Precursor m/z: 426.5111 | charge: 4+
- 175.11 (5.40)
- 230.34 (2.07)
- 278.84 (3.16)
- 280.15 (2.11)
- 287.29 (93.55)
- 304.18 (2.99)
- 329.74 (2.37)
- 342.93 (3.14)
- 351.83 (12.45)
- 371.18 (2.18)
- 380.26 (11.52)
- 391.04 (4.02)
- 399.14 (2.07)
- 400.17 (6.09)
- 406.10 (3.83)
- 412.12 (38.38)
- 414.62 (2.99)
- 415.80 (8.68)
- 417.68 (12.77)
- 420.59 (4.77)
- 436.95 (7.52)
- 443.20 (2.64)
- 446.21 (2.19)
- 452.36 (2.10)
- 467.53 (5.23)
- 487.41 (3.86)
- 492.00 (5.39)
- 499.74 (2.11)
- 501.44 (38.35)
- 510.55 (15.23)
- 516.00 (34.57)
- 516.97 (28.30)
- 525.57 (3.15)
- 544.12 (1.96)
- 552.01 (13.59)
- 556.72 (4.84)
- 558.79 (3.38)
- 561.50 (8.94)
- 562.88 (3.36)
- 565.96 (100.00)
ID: [+229.1629]-K[+229.1629]ATIEELRER [99%]
Mods: a TMT 6/10/11-plex tag on the N-terminus and a TMT 6/10/11-plex tag on K1
Chemical formula: C68[13C]8H133N19[15N]2O22
Calculated mass: 1702.0143 Da
Mass error: +0.6 ppm
Matched intensity: 55%
Cleavages seen: 6 of 9
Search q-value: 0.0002
From protein: E3 ubiquitin-protein ligase UHRF2 (UHRF2, Q96PU4)
Protein positions: 22-31
Species: Homo sapiens
Precursor neutral mass: 1702.015 Da
Residues whose order the peaks leave open: A2-T3, I4-E5, L7-R8
Ion assignments: y1 175.11, y4 2+ 287.29, y2 304.18, y5 2+ 351.83, b3 2+ 380.26, b5 2+ 501.44, b9 3+ 510.55, y9 2+ 558.79, b6 2+ 565.96

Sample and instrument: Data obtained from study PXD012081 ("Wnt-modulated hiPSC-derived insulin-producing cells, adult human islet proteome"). The sample originates from Homo sapiens. The sample: run type: fraction series; material: hiPSC-derived pancreatic endocrine cells and adult pancreatic islets (mixed in TMT pool); extract: basic pH reversed-phase peptide fraction. For digestion, trypsin was used. The mass spectrometer used was Orbitrap Fusion, with CID as the fragmentation method. Fragment m/z values are accurate only to about 0.5.